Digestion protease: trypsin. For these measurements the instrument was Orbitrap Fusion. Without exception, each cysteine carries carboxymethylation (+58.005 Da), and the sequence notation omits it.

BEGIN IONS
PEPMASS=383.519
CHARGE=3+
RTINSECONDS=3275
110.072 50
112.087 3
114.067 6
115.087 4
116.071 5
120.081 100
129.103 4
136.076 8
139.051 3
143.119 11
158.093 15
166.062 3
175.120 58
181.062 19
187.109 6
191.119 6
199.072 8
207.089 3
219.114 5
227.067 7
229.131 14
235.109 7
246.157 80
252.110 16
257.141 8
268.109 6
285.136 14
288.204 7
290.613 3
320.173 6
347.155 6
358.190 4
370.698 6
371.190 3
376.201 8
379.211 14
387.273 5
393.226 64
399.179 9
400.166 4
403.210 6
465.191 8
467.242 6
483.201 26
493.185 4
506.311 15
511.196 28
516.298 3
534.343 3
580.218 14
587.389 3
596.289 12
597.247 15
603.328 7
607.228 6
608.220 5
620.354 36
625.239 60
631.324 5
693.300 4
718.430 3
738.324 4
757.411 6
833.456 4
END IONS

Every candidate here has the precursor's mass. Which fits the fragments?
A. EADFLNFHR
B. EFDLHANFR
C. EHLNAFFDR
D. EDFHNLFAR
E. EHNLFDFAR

D

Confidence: near certain, 99%
Peak annotations: {"imm. H": 110.072, "imm. R-NH3": 112.087, "imm. F": 120.081, "y1-NH3": 158.093, "y1": 175.120, "int. FA-CO": 191.119, "int. FA": 219.114, "b2-H2O": 227.067, "y2-NH3": 229.131, "y2": 246.157, "int. HN": 252.110, "int. FH-CO": 257.141, "int. FH": 285.136, "y6-NH3²⁺": 370.698, "y3-NH3": 376.201, "y6²⁺": 379.211, "y3": 393.226, "int. FHN": 399.179, "int. DFH": 400.166, "y4": 506.311, "b4-H2O": 511.196, "y5-NH3": 603.328, "y5": 620.354, "b5-H2O": 625.239, "b6-H2O": 738.324, "y6": 757.411}